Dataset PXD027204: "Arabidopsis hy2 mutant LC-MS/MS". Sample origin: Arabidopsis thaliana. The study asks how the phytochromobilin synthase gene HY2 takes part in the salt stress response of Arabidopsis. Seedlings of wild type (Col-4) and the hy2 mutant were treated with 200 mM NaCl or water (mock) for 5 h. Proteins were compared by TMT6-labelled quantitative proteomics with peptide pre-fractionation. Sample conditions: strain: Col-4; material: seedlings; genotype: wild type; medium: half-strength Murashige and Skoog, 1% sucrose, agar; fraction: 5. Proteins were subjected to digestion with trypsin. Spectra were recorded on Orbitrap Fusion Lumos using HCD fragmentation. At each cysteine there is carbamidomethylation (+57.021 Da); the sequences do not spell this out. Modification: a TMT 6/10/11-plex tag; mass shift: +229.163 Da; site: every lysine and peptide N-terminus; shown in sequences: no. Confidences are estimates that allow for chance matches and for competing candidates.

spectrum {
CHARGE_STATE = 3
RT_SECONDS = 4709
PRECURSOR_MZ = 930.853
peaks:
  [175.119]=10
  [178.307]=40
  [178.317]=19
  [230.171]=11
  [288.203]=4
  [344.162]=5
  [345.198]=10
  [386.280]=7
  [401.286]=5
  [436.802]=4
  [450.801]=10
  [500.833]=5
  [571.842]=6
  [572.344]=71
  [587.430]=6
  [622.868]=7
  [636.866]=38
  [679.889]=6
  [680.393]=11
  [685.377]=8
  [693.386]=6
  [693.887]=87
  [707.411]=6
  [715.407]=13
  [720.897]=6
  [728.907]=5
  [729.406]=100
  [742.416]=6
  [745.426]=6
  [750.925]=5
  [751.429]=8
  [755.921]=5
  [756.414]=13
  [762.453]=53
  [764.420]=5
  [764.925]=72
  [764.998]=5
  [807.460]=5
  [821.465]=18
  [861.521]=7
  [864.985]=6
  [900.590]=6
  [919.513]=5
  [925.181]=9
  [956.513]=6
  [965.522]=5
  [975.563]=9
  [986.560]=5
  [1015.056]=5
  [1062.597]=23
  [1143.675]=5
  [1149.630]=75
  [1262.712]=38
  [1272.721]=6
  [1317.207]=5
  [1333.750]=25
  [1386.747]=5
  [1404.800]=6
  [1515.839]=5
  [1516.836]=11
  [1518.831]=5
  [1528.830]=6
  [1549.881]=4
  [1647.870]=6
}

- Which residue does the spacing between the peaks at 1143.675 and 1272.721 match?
  The separation is 129.046, consistent with glutamate (E) at residue mass 129.043.

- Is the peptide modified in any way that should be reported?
  No, there is none to report.

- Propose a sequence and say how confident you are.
  KLAEQDENAAISSNVPYTIIR
Estimated confidence: very strong, 99%

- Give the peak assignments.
  175.119 is y1 | 230.171 is cleaved tag | 288.203 is y2 | 386.280 is b3++ | 401.286 is y3 | 450.801 is b4++ | 572.344 is b6++ | 587.430 is b1 | 636.866 is b7++ | 685.377 is b8-NH3++ | 693.887 is b8++ | 720.897 is b9-NH3++ | 729.406 is b9++ | 745.426 is y6-NH3 | 755.921 is b10-H2O++ | 756.414 is b10-NH3++ | 762.453 is y6 | 764.925 is b10++ | 821.465 is b11++ | 861.521 is y7 | 864.985 is b12++ | 900.590 is b4 | 925.181 is precursor-NH3+++ | 956.513 is b14-H2O++ | 965.522 is b14++ | 975.563 is y8 | 1015.056 is b15++ | 1062.597 is y9 | 1143.675 is b6 | 1149.630 is y10 | 1262.712 is y11 | 1272.721 is b7 | 1333.750 is y12 | 1404.800 is y13 | 1518.831 is y14 | 1528.830 is b10 | 1647.870 is y15